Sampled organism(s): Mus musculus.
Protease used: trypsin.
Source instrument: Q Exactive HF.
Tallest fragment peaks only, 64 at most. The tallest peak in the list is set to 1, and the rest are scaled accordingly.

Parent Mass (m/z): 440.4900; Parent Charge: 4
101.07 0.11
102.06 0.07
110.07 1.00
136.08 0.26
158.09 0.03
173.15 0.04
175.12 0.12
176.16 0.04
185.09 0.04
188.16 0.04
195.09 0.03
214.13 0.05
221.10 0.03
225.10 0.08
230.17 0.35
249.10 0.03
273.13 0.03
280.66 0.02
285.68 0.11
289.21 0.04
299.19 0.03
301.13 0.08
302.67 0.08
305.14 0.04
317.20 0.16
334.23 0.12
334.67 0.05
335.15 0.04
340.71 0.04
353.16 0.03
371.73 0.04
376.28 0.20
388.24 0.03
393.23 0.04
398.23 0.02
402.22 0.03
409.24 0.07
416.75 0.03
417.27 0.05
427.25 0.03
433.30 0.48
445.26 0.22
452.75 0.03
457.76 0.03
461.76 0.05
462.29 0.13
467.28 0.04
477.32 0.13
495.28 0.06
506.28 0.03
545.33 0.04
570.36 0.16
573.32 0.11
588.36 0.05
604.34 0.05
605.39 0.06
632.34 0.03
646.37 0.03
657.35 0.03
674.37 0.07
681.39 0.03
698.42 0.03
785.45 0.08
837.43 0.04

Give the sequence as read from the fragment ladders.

Given a precursor m/z of 440.4900 and a charge of 4+, the neutral mass equals 1757.931 Da.

Starting from water plus a proton (19.018), the y series reads from the C-terminus:
y1 376.28: +357.26 = K(+229.16)
y2 433.30: +57.02 = G
y3 570.36: +137.06 = H
y4 698.42: +128.06 = Q
y5 785.45: +87.03 = S
Remainder from the last y ion to MH+: 973.49 = a gap (residues unknown)

b ions, from the N-terminus, starting at a proton (1.007):
b1 317.20: +316.19 = S with the terminal +229.16
b2 445.26: +128.06 = Q
b3 573.32: +128.06 = Q
b4 674.37: +101.05 = T
b5 837.43: +163.06 = Y

The complement of y 785.45 lies 137.07 from b 837.43: H

The matching peptide is [+229.1629]-SQQTYHSQHGK[+229.1629]; 1757.921 Da is its calculated mass.

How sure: high, 99%
Peak assignments: 101.07 -> immonium Q, 110.07 -> immonium H, 136.08 -> immonium Y, 195.09 -> HG internal, 225.10 -> HS internal, 230.17 -> tag ion, 273.13 -> YH-CO internal, 285.68 -> y3^2, 289.21 -> a1, 301.13 -> YH internal, 317.20 -> b1, 335.15 -> HSQ-H2O internal, 353.16 -> HSQ internal, 376.28 -> y1, 393.23 -> y5^2, 417.27 -> a2, 427.25 -> b2-H2O, 433.30 -> y2, 445.26 -> b2, 452.75 -> y6-H2O^2, 461.76 -> y6^2, 545.33 -> a3, 570.36 -> y3, 573.32 -> b3, 646.37 -> a4, 657.35 -> b4-NH3, 674.37 -> b4, 681.39 -> y4-NH3, 698.42 -> y4, 785.45 -> y5, 837.43 -> b5